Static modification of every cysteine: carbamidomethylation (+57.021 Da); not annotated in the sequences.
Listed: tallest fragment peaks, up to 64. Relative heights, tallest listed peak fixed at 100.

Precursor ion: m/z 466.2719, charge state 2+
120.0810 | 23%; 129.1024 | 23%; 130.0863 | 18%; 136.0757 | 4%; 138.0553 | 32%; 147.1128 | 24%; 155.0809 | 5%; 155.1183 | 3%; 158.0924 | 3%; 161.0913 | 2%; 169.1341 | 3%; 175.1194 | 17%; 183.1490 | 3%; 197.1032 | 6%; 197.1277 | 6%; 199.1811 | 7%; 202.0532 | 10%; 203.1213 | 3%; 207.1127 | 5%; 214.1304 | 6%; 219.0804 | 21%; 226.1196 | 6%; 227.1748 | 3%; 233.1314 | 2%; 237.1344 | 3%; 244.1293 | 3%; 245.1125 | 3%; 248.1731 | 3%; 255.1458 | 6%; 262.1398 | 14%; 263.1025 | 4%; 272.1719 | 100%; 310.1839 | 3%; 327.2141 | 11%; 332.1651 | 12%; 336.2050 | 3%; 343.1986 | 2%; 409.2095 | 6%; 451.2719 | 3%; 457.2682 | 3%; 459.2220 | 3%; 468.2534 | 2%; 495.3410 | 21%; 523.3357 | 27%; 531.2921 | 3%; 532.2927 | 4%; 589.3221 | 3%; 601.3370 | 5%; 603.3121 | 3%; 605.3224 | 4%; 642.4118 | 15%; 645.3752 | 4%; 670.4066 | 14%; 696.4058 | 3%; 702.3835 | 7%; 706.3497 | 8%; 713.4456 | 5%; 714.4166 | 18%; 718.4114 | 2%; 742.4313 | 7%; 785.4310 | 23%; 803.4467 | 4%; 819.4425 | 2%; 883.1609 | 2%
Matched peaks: [(147.1128, "y1 +K"), (262.1398, "y2 +D"), (409.2095, "y3 +F"), (718.4114, "y6 +IPV"), (214.1304, "b2 +GR"), (327.2141, "b3 +I"), (523.3357, "b5 +PV"), (670.4066, "b6 +F"), (785.4310, "b7 +D"), (129.1024, "y1-H2O"), (130.0863, "y1-NH3"), (244.1293, "y2-H2O"), (245.1125, "y2-NH3"), (197.1032, "b2-NH3"), (310.1839, "b3-NH3"), (495.3410, "a5"), (642.4118, "a6"), (457.2682, "parent-H2O++"), (459.2220, "int. PVFD"), (120.0810, "imm F")]
Proposed sequence: GRIPVFDK (prob. 0.50); or GRLPVFDK (prob. 0.50)
The sequence fits with Ile and with Leu.
Neutral mass: 930.529 Da

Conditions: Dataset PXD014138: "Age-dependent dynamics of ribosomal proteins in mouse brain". The analysed material came from Mus musculus. Conditions of this sample: strain: CD-1 IGS. Digestion protease: trypsin. The spectra were recorded on Orbitrap Fusion.